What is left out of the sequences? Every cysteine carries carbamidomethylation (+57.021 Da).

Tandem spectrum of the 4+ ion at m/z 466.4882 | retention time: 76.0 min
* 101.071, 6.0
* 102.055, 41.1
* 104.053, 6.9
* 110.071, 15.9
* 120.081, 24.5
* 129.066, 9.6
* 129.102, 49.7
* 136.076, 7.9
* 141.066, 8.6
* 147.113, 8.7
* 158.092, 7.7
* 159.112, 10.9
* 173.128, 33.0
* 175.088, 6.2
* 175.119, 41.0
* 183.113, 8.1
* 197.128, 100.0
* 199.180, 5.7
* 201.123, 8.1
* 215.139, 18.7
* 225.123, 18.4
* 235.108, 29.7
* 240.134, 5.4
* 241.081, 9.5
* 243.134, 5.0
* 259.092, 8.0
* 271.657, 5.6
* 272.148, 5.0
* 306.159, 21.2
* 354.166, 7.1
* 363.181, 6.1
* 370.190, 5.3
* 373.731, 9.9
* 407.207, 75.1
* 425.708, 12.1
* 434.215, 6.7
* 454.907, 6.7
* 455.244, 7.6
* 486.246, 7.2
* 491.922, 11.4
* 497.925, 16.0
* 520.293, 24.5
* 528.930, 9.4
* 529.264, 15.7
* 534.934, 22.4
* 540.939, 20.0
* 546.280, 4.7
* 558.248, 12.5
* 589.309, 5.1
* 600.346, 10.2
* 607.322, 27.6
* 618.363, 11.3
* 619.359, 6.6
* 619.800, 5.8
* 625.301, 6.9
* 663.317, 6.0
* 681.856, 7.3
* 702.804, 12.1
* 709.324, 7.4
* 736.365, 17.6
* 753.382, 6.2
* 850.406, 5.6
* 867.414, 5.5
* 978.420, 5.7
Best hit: ELEELRDKNESLTMR (99%)
Modified residues: none
Elemental formula: C76H131N23O29S
Precursor mass error: +1.8 ppm
Share of listed intensity explained: 52%
Backbone bonds with an ion: 10 of 14
Protein: Nuclear mitotic apparatus protein 1 (NUMA1, Q14980)
Protein positions: 277-291
Protein's organism: Homo sapiens
Measured neutral mass: 1861.924 Da
Ions assigned:
102.055 → a1
104.053 → imm(M)
158.092 → y1-17
173.128 → SL-28 internal
175.119 → y1
183.113 → SL-18 internal
201.123 → SL internal
215.139 → a2
225.123 → b2-18
241.081 → EE-18 internal
243.134 → b2
259.092 → EE internal
306.159 → y2
354.166 → b3-18
407.207 → y3
425.708 → y7(2+)
434.215 → b7-18(2+)
454.907 → y11(3+)
455.244 → y11(3+) iso1
486.246 → b12(3+)
497.925 → y12(3+)
520.293 → y4
540.939 → y13(3+)
589.309 → y5-18
607.322 → y5
619.800 → b10-18(2+)
663.317 → b11-18(2+)
681.856 → y11(2+)
736.365 → y6
753.382 → b6-17
850.406 → y7
867.414 → b7-18

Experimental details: The sample originates from Homo sapiens. Sample details: strain: primary erythroid progenitor (CFU-E) cells; material: whole cell lysate; clinical group: healthy donor; treatment: unstimulated, growth factor deprived; method: label-free LC-MS/MS, Q Exactive. Proteins were subjected to digestion with trypsin. Fragmentation was done with HCD.